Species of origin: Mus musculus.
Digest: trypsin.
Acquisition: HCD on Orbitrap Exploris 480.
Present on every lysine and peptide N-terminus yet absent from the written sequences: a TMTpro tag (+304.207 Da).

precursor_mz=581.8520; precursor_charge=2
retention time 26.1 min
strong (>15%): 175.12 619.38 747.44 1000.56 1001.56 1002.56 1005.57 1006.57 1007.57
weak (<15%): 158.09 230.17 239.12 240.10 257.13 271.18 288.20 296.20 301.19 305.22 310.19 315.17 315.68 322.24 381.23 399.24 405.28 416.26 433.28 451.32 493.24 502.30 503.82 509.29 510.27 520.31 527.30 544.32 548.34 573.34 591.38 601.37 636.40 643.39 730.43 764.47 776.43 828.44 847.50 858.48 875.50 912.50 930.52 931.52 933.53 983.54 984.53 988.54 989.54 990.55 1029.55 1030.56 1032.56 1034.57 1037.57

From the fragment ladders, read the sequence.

The neutral mass is 1161.689 Da for the 2+ precursor at m/z 581.8520.

The y ions, taken from the C-terminus, build up from water plus a proton (19.018):
y1 175.12: +156.10 = R
y2 288.20: +113.08 = L/I
y3 416.26: +128.06 = Q
y4 544.32: +128.06 = Q
y5 643.39: +99.07 = V
y6 730.43: +87.04 = S
The last y ion falls 432.27 short of MH+, which corresponds to Q with the terminal +304.21

b series read N-terminus first; origin at a proton (1.007):
b1 433.28: +432.27 = Q with the terminal +304.21
b2 520.31: +87.03 = S
b3 619.38: +99.07 = V
b4 747.44: +128.06 = Q
b5 875.50: +128.06 = Q
Mass difference, last b ion to MH+ minus H2O: 269.19 = a gap (could be L/I + R, in either order)

The matching sequence is QSVQQLR, which has a calculated mass of 1161.679 Da. The ladders do not distinguish L from I.

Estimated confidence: 0.99
What each peak is:
| m/z | ion |
|---|---|
| 175.12 | y1 |
| 288.20 | y2 |
| 416.26 | y3 |
| 544.32 | y4 |
| 643.39 | y5 |
| 730.43 | y6 |
| 433.28 | b1 |
| 520.31 | b2 |
| 619.38 | b3 |
| 747.44 | b4 |
| 875.50 | b5 |
| 158.09 | y1-NH3 |
| 271.18 | y2-NH3 |
| 399.24 | y3-NH3 |
| 527.30 | y4-NH3 |
| 502.30 | b2-H2O |
| 601.37 | b3-H2O |
| 405.28 | a1 |
| 591.38 | a3 |
| 847.50 | a5 |
| 573.34 | parent-NH3²⁺ |
| 315.17 | internal SVQ |
| 305.22 | intact tag |